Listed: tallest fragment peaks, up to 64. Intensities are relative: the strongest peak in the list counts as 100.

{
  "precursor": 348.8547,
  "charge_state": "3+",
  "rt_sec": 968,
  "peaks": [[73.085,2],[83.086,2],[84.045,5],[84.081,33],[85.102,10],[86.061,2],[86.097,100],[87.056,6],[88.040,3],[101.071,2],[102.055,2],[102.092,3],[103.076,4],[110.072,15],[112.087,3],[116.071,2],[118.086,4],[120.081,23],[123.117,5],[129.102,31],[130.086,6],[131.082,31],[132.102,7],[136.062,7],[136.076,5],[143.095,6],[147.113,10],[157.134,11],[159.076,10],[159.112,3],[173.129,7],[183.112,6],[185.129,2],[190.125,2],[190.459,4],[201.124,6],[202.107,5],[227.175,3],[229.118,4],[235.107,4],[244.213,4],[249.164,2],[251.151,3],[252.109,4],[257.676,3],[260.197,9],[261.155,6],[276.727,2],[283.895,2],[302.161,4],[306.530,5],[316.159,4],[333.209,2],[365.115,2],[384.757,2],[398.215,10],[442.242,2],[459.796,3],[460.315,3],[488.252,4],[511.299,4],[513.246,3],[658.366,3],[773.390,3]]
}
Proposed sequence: SALDFLHNK
Assignment confidence: 99%
Other possibilities: nothing close
Modified residues: none
Formula: C47H73N13O14
Calculated mass: 1043.5400 Da
Mass error: +2.2 ppm
Organism: Homo sapiens
Precursor neutral mass: 1043.542 Da
Order not shown by the fragments: S1-A2
Ion assignments: 84.081: imm. K-NH3, 86.097: imm. L/I, 87.056: imm. N, 88.040: imm. D, 110.072: imm. H, 120.081: imm. F, 129.102: y1-H2O, 130.086: y1-NH3, 131.082: y2(2+), 147.113: y1, 157.134: internal AL-CO, 159.076: b2, 185.129: internal AL, 201.124: internal LD-CO, 229.118: internal LD, 251.151: internal LH, 252.109: internal HN, 261.155: y2, 398.215: y3, 511.299: y4, 513.246: internal DFLH, 658.366: y5, 773.390: y6

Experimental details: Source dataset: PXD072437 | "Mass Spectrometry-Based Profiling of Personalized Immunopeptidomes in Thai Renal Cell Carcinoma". The sample under study is from Homo sapiens. Conditions of this sample: material: kidney tumour tissue; clinical group: renal cell carcinoma; extract: HLA class I immunopeptides (W6/32 immunoprecipitation); fraction: 3. The samples were not digested with a protease. Data were collected on Q Exactive HF.